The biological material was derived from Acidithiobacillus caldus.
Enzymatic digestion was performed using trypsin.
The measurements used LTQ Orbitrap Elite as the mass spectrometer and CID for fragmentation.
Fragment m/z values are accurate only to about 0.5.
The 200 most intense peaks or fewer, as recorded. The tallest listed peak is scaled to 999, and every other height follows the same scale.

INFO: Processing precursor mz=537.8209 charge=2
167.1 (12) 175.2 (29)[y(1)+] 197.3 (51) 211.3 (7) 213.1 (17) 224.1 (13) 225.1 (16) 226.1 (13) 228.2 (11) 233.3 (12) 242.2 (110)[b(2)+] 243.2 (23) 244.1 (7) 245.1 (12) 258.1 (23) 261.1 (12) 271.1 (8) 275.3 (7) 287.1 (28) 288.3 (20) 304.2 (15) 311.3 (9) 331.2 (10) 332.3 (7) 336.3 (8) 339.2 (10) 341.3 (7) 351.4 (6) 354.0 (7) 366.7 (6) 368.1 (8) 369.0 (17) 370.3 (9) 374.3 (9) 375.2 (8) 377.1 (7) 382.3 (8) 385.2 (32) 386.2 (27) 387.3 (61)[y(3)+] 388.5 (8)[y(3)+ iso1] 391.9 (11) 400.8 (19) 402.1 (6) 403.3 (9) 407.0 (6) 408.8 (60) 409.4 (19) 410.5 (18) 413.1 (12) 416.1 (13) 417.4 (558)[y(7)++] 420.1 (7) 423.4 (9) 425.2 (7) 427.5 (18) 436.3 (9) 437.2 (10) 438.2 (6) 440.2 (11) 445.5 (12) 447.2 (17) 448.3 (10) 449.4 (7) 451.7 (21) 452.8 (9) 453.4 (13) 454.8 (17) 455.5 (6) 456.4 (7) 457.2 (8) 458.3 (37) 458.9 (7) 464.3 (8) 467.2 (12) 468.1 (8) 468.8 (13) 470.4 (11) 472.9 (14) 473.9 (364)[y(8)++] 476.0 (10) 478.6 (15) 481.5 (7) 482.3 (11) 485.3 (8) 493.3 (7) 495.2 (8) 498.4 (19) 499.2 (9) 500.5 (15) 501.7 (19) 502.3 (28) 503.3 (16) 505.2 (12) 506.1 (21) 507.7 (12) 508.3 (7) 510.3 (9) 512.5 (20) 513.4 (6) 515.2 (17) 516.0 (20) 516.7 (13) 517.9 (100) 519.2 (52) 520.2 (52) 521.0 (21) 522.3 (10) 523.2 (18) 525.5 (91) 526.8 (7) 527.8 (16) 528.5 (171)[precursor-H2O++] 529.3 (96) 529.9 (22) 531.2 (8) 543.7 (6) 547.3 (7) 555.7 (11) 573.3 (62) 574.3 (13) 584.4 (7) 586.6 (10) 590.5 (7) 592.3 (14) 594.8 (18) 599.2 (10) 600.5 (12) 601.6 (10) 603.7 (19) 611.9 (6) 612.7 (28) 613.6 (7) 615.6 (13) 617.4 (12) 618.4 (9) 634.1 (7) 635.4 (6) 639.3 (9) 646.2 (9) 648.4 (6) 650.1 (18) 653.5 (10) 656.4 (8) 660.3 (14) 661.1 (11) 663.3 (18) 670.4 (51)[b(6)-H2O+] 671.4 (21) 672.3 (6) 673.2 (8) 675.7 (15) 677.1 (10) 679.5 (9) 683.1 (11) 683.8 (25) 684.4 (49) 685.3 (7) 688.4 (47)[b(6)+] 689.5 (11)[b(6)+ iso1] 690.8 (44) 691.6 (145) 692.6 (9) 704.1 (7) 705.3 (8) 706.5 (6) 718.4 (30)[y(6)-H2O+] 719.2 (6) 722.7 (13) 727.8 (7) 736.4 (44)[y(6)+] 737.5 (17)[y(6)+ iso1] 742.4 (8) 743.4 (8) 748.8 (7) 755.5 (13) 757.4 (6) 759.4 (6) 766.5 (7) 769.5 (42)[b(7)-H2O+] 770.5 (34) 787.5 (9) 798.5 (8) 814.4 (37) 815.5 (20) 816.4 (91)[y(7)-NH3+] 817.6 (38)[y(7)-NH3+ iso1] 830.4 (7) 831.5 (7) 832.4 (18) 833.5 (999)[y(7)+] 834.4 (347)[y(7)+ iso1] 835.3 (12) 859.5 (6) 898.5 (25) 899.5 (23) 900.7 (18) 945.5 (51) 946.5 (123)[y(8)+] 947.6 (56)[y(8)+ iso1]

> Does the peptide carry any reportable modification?
No reportable modification.

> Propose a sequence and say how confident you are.
1) KLPYADVLR (99%)

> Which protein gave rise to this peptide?
Uncharacterized protein (BAE27_00950, A0A1E7YQX4), residues 51 to 59.

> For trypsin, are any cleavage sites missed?
The sequence shows 1: after K1.